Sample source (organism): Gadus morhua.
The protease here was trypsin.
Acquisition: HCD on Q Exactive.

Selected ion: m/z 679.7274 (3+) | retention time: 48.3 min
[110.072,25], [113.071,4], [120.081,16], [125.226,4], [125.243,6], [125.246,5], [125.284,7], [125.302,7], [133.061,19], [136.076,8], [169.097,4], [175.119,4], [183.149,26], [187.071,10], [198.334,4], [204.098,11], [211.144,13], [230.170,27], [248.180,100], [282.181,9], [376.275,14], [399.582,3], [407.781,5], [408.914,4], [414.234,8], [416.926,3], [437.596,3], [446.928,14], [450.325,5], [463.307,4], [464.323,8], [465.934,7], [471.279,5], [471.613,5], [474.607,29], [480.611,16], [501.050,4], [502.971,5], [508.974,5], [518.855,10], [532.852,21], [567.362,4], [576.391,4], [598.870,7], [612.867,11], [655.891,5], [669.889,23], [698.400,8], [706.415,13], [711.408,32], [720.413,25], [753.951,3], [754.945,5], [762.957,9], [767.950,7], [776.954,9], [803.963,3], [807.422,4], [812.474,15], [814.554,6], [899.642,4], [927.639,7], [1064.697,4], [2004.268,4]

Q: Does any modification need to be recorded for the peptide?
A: Yes. What should be reported: a TMT 6/10/11-plex tag on the N-terminus, a TMT 6/10/11-plex tag on K1 and carbamidomethylation on C6.

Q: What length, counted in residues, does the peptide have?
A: Its length is 14 residues.

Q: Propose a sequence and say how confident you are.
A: [+229.1629]-K[+229.1629]LNIHC[+57.0215]NTIAPIAN [0.99]

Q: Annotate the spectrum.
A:
  711.408 b8-H2O²⁺
  230.170 cleaved tag
  720.413 b8²⁺
  110.072 H immonium
  669.889 b7²⁺
  532.852 b5²⁺
  133.061 y1
  812.474 b10²⁺
  204.098 y2
  612.867 b6²⁺
  187.071 y2-NH3
  282.181 internal IAP
  776.954 b9²⁺
  464.323 b4²⁺
  414.234 y4
  927.639 b4
  767.950 b9-H2O²⁺
  814.554 b3
  407.781 b3²⁺
  1064.697 b5
  899.642 a4
  803.963 b10-NH3²⁺

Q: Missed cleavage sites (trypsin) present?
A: Yes, 1: after K1.

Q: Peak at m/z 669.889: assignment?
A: The signal at m/z 669.889 is annotated b7²⁺: the first 7 residues (KLNIHCN), charge 2+.